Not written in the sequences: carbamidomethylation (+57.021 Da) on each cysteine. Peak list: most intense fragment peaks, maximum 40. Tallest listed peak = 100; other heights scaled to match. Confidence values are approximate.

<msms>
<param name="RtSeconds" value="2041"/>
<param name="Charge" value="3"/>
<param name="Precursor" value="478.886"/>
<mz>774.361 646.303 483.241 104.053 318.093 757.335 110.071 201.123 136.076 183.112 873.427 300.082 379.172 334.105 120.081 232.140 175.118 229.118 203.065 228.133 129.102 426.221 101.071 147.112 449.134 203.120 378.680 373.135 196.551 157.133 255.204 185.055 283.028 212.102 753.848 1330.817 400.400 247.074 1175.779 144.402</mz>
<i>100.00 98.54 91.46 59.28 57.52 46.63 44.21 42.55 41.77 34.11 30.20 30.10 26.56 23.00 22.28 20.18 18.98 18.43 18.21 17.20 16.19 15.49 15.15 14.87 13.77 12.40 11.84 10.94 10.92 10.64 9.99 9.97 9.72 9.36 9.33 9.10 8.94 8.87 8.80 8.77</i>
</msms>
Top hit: LDSDMVQYGGHGR, 0.99
Modifications: none
Formula: C59H91N19O21S
Intensity explained: 80%
Bonds covered: 8 of 12
From protein: 1,4-alpha-glucan branching enzyme (GBE1, A0A671V463)
Protein positions: 635-647
Observed mass: 1433.636 Da
Interpreted peaks: 774.361 (y7), 646.303 (y6), 483.241 (y5), 104.053 (M immonium), 318.093 (internal DSD), 757.335 (y7-NH3), 110.071 (H immonium), 201.123 (a2), 136.076 (Y immonium), 873.427 (y8), 300.082 (internal DSD-H2O), 379.172 (y7-NH3++), 334.105 (internal SDM), 232.140 (y2), 175.118 (y1), 229.118 (b2), 203.065 (internal DS), 228.133 (internal VQ), 426.221 (y4), 101.071 (Q immonium), 449.134 (internal DSDM), 185.055 (internal DS-H2O), 247.074 (internal DM)

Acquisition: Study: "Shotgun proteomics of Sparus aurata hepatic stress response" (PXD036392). Sampled organism(s): Sparus aurata. The proteins were cleaved with trypsin. Acquisition instrument: Q Exactive.